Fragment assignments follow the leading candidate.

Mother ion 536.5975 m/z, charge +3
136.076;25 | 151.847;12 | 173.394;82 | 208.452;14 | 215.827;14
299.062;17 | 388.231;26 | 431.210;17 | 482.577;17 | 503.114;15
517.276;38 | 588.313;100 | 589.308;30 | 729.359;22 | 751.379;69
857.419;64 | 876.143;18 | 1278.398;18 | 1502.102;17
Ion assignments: y3 at 388.231, y4 at 517.276, y5 at 588.313, y6 at 751.379, b6 at 729.359, b7 at 857.419, y7-H2O(2+) at 431.210, immonium Y at 136.076
Peptide call: ERVESQQYAEVNR, 90%
Mods: none
Molecular formula: C66H106N22O25
Error: +0.4 ppm
Backbone bonds with an ion: 5 of 12
From protein: DNA-directed RNA polymerase subunit beta' (rpoC, A0A0D8FX28)
Location: 1160-1172
Taxon: Ferrimicrobium acidiphilum

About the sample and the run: Taxonomy: Ferrimicrobium acidiphilum DSM 19497. enzyme=trypsin. MS2 spectra: HCD, acquired on Orbitrap Fusion.